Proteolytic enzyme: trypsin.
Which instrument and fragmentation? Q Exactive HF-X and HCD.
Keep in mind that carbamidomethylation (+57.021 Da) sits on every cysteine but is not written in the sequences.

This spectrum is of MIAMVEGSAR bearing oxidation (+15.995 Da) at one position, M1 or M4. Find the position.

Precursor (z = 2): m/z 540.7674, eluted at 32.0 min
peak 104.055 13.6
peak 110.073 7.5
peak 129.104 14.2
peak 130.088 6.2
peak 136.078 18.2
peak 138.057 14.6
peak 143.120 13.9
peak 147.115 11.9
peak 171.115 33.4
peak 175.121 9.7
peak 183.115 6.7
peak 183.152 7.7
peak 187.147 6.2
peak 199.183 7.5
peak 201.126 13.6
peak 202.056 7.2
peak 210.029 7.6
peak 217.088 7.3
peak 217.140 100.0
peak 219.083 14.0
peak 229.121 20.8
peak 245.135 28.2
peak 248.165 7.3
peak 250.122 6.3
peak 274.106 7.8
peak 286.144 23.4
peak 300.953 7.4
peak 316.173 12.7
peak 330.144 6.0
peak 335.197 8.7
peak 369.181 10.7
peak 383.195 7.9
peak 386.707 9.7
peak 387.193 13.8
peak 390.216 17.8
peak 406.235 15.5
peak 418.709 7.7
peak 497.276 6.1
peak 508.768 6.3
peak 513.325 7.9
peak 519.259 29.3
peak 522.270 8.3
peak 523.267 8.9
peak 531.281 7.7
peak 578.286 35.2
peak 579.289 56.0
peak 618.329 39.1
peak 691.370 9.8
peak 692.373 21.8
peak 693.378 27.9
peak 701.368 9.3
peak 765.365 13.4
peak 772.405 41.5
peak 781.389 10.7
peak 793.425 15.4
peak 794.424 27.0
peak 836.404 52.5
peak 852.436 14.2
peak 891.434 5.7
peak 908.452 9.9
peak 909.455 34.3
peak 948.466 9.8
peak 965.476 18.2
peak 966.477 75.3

The site turns out to be M4: MIAM(ox)VEGSAR. For b2 at 245.135, y7 at 765.365 and y8 at 836.404, M4 gives a match and placement on M1 gives none.

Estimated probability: 90%
Matched peaks: 104.055 imm. M; 175.121 y1; 217.140 a2; 245.135 b2; 274.106 internal-EGS; 316.173 b3; 386.707 y8-CH4SO²⁺; 390.216 y4; 418.709 y8²⁺; 508.768 p-CH4SO²⁺; 519.259 y5; 618.329 y6; 701.368 y7-CH4SO; 765.365 y7; 772.405 y8-CH4SO; 836.404 y8
Another precursor seems to contribute: LGDTLGDASTK (2+), giving 147.115 y1; 171.115 b2; 248.165 y2; 286.144 b3; 335.197 y3; 387.193 b4; 406.235 y4; 578.286 y6; 691.370 y7